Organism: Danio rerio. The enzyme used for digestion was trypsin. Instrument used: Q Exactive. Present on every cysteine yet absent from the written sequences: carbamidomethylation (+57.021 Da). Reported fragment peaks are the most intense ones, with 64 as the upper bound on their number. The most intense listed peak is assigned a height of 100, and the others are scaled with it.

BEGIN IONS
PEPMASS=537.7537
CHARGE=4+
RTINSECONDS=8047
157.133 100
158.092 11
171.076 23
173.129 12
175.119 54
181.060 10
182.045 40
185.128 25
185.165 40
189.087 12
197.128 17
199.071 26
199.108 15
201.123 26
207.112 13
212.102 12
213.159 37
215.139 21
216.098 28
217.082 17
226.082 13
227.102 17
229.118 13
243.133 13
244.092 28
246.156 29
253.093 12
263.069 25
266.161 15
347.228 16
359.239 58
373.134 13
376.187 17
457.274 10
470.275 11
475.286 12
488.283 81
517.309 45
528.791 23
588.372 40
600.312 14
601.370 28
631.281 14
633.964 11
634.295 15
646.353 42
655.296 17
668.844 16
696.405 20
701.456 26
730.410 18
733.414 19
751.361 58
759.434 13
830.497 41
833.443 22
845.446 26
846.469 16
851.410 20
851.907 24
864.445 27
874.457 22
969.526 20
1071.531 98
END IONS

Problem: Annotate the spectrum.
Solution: a2 = 157.133; y1-NH3 = 158.092; y1 = 175.119; b2 = 185.128; y2 = 246.156; y3 = 359.239; y4-H2O = 470.275; y4 = 488.283; y10^2+ = 600.312; y5 = 601.370; y16^3+ = 655.296; y11^2+ = 668.844; y6 = 730.410; y7 = 845.446; y14^2+ = 851.410; y14^2+ isotope = 851.907; y9 = 1071.531

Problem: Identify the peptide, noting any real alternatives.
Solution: ALDM[Oxidation]SYDHKPEDELELAR
Reliability: high, 99%

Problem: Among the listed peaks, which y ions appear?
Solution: y1, y2, y3, y4, y5, y6, y7, y9, y10, y11, y14 and y16.

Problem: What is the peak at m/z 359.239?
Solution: The peak at m/z 359.239 belongs to y3, i.e. the last 3 residues (LAR), charge 1+.

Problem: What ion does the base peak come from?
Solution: Peak at m/z 157.133, assigned a2: the first 2 residues (AL), charge 1+, minus CO.

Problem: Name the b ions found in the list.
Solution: b2.